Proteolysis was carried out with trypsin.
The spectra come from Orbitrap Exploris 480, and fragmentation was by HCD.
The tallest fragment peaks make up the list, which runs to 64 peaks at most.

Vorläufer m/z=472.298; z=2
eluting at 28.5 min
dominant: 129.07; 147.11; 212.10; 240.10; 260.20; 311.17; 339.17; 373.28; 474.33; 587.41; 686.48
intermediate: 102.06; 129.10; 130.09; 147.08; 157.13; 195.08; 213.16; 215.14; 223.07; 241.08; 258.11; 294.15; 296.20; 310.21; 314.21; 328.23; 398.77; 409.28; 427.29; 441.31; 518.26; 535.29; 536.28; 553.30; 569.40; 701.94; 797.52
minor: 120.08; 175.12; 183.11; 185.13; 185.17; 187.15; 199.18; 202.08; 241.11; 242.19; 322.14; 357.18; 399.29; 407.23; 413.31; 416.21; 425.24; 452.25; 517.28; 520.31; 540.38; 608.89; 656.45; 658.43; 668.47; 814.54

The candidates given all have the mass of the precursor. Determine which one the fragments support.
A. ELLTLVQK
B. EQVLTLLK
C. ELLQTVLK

Answer: B, EQVLTLLK. The b and y ion matches total 2 for A, 9 for B and 3 for C.

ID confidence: secure, 99%
Fragment annotation:
y1 +K	147.11
y2 +L	260.20
y3 +L	373.28
y4 +T	474.33
y5 +L	587.41
y6 +V	686.48
y7 +Q	814.54
b2 +EQ	258.11
b3 +V	357.18
y1-18	129.10
y1-17	130.09
y2-18	242.19
y5-18	569.40
y6-18	668.47
y7-17	797.52
y7-18(2+)	398.77
b2-18	240.10
b2-17	241.08
b3-18	339.17
b4-18	452.25
b5-18	553.30
a1	102.06
internal VL-28	185.17
internal LT-28	187.15
internal VL	213.16
internal LT	215.14
internal VLT-18	296.20
internal LTL-18	310.21
internal VLT	314.21
internal LTL	328.23
internal VLTL	427.29
internal LTLL	441.31